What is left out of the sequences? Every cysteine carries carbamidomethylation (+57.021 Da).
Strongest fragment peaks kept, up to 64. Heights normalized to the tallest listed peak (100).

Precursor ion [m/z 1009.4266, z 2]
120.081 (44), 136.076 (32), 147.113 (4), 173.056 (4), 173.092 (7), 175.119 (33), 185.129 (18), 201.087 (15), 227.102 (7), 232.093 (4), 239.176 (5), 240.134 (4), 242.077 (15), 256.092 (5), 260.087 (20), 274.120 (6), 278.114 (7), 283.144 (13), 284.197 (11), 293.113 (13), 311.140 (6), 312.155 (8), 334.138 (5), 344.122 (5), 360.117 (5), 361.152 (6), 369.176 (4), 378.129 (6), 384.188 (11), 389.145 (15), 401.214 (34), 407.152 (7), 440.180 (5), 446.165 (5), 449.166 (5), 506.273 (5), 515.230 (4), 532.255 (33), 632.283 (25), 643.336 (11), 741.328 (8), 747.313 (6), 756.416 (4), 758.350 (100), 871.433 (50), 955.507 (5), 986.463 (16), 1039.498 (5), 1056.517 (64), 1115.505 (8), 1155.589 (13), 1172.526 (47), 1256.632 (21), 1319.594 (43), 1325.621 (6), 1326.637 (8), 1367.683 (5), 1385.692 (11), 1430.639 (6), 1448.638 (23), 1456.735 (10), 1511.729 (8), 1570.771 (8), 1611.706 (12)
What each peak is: {"y6": 758.350, "y7": 871.433, "y10": 1172.526, "imm(F)": 120.081, "y11": 1319.594, "y3": 401.214, "y4": 532.255, "y1": 175.119, "imm(Y)": 136.076, "y12": 1448.638, "b3": 260.087, "y8": 986.463, "b4-H2O": 389.145, "b3-H2O": 242.077, "internal FY-CO": 283.144, "internal YE": 293.113, "y13": 1611.706, "y3-NH3": 384.188, "y6-NH3": 741.328, "y9": 1115.505, "b4": 407.152, "internal PE": 227.102, "internal FY": 311.140, "y12-H2O": 1430.639, "internal FYE": 440.180, "internal FGED": 449.166, "internal EFG": 334.138, "a3": 232.093, "y4-NH3": 515.230, "b2": 173.056}
Putative IDs:
1. DGSFYEFGEDIPEMPER (99%)
PTMs: none
Formula: C89H124N20O32S
Calculated monoisotopic mass: 2016.8411 Da
Matched intensity: 65%
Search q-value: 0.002
Termini: one end was not made by the enzyme
Residues whose order the peaks leave open: D1-G2, P12-E13, P15-E16

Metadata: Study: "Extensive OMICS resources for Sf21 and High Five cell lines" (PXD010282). The study's record names Spodoptera frugiperda and Trichoplusia ni. Conditions of this sample: strain: Sf21; material: cells; extract: tryptic peptides, high pH reversed-phase prefractionated; method: MaxQuant Andromeda peak list, HCD FTMS. The proteins were cleaved with trypsin. The peak lists were processed by MaxQuant, which moves fragments of known charge to their 1+ m/z.